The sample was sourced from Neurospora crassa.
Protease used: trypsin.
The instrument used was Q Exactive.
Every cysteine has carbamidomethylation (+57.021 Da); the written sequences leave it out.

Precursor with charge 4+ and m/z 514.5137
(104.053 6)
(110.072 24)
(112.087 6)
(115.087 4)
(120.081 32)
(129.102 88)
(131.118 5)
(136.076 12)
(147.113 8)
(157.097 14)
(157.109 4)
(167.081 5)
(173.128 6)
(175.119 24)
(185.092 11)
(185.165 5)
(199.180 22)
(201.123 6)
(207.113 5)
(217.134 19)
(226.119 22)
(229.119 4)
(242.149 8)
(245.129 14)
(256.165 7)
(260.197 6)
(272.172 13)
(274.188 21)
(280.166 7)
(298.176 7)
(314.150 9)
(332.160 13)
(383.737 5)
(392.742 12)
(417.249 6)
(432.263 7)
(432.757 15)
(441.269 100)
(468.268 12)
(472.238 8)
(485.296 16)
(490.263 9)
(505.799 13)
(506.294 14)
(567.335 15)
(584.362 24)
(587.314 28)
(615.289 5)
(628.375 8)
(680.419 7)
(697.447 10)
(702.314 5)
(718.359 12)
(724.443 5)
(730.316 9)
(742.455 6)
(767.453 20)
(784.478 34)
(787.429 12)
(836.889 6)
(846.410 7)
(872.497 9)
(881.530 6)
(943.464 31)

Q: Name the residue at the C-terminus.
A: Arginine (R)

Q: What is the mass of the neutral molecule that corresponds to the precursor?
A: With 1.00728 as the proton mass, (m/z − 1.00728) × 4 = 2054.026 Da.

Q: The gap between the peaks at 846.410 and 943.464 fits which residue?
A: Gap 97.054: proline (P), residue mass 97.053.

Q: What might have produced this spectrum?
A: GVIIDKDFSHPQMPSEVR
Confidence: 0.99

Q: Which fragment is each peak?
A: {"441.269": "internal-VIID", "129.102": "a2", "120.081": "Imm-F", "943.464": "y8", "587.314": "y5", "110.072": "Imm-H", "175.119": "y1", "274.188": "y2", "157.097": "b2", "718.359": "y6", "490.263": "y4", "472.238": "y8++", "846.410": "y7", "112.087": "Imm-R-NH3", "104.053": "Imm-M", "836.889": "y14++", "157.109": "y1-H2O"}

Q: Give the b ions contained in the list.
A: b2.

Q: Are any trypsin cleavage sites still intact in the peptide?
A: The enzyme failed to cut after K6, giving a count of 1.

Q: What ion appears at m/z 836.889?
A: m/z: 836.889 | Ion: y14++ | Description: the last 14 residues (DKDFSHPQMPSEVR), charge 2+

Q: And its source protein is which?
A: T-complex protein 1 subunit epsilon (NCU03980, Q7RXK1), residues 232 to 249.